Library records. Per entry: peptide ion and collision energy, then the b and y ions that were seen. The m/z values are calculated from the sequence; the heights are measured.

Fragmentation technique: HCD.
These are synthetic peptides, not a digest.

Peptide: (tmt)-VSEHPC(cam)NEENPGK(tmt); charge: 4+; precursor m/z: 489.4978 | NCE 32
265.679 Th, 100 (y(3)(2+))
341.690 Th, 4 (b(4)(2+))
376.276 Th, 27 (y(1))
390.216 Th, 2 (b(5)(2+))
433.297 Th, 86 (y(2))
470.231 Th, 11 (b(6)(2+))
527.253 Th, 24 (b(7)(2+))
530.350 Th, 58 (y(3))
545.313 Th, 4 (b(3))
591.774 Th, 41 (b(8)(2+))
656.295 Th, 32 (b(9)(2+))
682.372 Th, 40 (b(4))
713.317 Th, 18 (b(10)(2+))

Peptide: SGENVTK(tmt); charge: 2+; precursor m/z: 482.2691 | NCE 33
145.061 Th, 8 (b(2))
274.103 Th, 10 (b(3))
376.276 Th, 27 (y(1))
388.146 Th, 10 (b(4))
477.323 Th, 100 (y(2))
487.215 Th, 9 (b(5))
576.392 Th, 15 (y(3))
690.435 Th, 14 (y(4))

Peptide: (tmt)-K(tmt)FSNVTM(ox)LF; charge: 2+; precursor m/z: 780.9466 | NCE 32
166.086 Th, 2 (y(1))
279.170 Th, 6 (y(2))
426.206 Th, 3 (y(3))
468.289 Th, 18 (b(4)(2+))
517.824 Th, 34 (b(5)(2+))
527.253 Th, 2 (y(4))
568.347 Th, 88 (b(6)(2+))
587.428 Th, 6 (b(1))
641.865 Th, 100 (b(7)(2+))
698.407 Th, 39 (b(8)(2+))
734.497 Th, 3 (b(2))
821.529 Th, 3 (b(3))
935.571 Th, 18 (b(4))
1034.640 Th, 19 (b(5))
1135.688 Th, 15 (b(6))
1282.723 Th, 3 (b(7))

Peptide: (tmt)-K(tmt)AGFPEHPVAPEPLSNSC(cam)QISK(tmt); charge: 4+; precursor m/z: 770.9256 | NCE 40
358.247 Th, 2 (b(3)(2+))
376.276 Th, 27 (y(1))
409.241 Th, 16 (b(7)(3+))
431.781 Th, 12 (b(4)(2+))
441.592 Th, 3 (b(8)(3+))
463.308 Th, 92 (y(2))
474.615 Th, 9 (b(9)(3+))
480.308 Th, 2 (b(5)(2+))
498.294 Th, 14 (b(10)(3+))
544.829 Th, 48 (b(6)(2+))
573.659 Th, 7 (b(12)(3+))
576.392 Th, 41 (y(3))
587.428 Th, 6 (b(1))
606.010 Th, 5 (b(13)(3+))
613.358 Th, 100 (b(7)(2+))
658.465 Th, 3 (b(2))
661.885 Th, 20 (b(8)(2+))
672.715 Th, 2 (b(15)(3+))
681.866 Th, 1 (y(10)(2+))
704.450 Th, 16 (y(4))
711.419 Th, 36 (b(9)(2+))
715.487 Th, 4 (b(3))
746.937 Th, 33 (b(10)(2+))
859.985 Th, 19 (b(12)(2+))
862.555 Th, 18 (b(4))
864.481 Th, 13 (y(5))
908.512 Th, 1 (b(13)(2+))
951.513 Th, 9 (y(6))
965.054 Th, 3 (b(14)(2+))
1065.556 Th, 5 (y(7))
1088.651 Th, 24 (b(6))
1152.588 Th, 5 (y(8))
1225.709 Th, 19 (b(7))
1265.672 Th, 2 (y(9))
1362.725 Th, 2 (y(10))
1421.831 Th, 3 (b(9))
1492.868 Th, 3 (b(10))

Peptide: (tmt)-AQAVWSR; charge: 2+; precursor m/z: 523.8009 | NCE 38
175.119 Th, 73 (y(1))
262.151 Th, 8 (y(2))
301.207 Th, 21 (b(1))
429.266 Th, 23 (b(2))
448.230 Th, 9 (y(3))
500.303 Th, 67 (b(3))
547.299 Th, 6 (y(4))
599.371 Th, 100 (b(4))
618.336 Th, 15 (y(5))
746.394 Th, 17 (y(6))
785.451 Th, 20 (b(5))
872.483 Th, 15 (b(6))